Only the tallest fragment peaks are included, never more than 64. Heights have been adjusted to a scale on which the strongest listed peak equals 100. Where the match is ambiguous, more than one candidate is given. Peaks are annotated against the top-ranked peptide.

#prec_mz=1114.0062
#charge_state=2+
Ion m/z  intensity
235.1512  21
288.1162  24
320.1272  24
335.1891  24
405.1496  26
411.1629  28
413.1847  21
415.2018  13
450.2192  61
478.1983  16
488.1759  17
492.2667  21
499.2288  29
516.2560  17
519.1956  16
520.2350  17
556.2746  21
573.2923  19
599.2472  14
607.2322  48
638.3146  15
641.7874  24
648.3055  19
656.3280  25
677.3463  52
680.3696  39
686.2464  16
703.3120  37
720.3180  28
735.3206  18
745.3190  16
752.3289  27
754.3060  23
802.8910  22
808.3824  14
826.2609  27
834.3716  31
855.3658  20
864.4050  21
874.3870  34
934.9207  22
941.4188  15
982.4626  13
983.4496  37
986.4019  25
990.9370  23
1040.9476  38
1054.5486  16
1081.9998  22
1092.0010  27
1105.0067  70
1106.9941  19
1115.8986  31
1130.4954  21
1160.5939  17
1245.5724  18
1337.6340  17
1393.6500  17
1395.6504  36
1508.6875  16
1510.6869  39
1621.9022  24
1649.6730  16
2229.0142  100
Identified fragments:
288.1162: b3
320.1272: internal-TAM[+15.9949]
335.1891: y3
450.2192: y4
488.1759: b5-H2O
607.2322: b6
656.3280: b7-CH4SO
677.3463: y6
720.3180: b7
834.3716: b8
934.9207: y16 2+
982.4626: y8
1081.9998: precursor-CH4SO 2+
1105.0067: precursor-H2O 2+
1245.5724: b12
1393.6500: y12
Candidate peptides:
  GETAM[+15.9949]TINGPWAW[+31.9898]SNIDTSK, outside chance, 35%
Measured neutral mass: 2225.998 Da

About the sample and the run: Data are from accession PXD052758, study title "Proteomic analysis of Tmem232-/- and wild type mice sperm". The sample is from Mus musculus. Experimental condition: material: sperm from caudal epididymis; time: 8 weeks old; multiplexed genotypes: Tmem232 knockout and wild type. The enzyme used for digestion was trypsin. The measurements were made on timsTOF Pro. Where isotope peaks gave a fragment's charge, it was converted to its singly charged m/z.